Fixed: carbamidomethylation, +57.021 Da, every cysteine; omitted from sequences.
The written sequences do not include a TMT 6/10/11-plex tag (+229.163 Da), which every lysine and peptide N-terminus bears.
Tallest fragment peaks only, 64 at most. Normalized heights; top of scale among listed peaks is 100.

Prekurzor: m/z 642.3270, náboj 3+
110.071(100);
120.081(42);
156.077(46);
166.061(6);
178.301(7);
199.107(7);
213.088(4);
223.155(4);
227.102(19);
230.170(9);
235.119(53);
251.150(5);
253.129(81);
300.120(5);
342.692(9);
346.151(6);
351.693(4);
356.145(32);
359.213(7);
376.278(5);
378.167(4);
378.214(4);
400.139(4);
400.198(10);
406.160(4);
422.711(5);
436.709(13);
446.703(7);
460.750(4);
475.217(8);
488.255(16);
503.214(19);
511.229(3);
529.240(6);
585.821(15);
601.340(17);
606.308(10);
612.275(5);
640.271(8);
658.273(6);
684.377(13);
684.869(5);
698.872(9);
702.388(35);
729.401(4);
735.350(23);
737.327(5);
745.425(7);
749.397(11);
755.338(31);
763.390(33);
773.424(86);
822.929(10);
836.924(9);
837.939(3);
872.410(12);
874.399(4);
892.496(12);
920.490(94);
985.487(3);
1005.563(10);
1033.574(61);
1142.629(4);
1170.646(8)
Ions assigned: imm(H) 110.071; imm(F) 120.081; y1 156.077; int PE-CO 199.107; int LH-CO 223.155; int PE 227.102; intact tag 230.170; y2-H2O 235.119; int LH 251.150; y2 253.129; int PEE 356.145; b1 359.213; y3 400.198; int EEF 406.160; y7^2 446.703; b2 488.255; int PEEF 503.214; y4-H2O 511.229; y4 529.240; b8^2 585.821; b3 601.340; y5-H2O 640.271; b4-H2O 684.377; b10^2 698.872; b4 702.388; y6-H2O 737.327; a5 745.425; y6 755.338; b11^2 763.390; b5 773.424; b12^2 836.924; a6 892.496; b6 920.490; b7 1033.574; b8 1170.646
Potential peptides: {"EELTAFLHPEEFPH": "firm, 99%"}
Theoretical neutral mass: 1923.9570 Da | Cleavages seen: 12 of 13 | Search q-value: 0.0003 | Cleavage: one end was not made by the enzyme | Stretches of unproven order: P9-E10

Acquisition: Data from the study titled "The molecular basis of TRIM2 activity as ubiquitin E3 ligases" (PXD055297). The study covers Homo sapiens and Mus musculus. Sample details: method: TMT isobaric labelling, high pH reversed-phase fractionation, nanoLC-MS/MS DDA; fraction: fraction 10. Protease for the digest: trypsin. Fragmentation by HCD.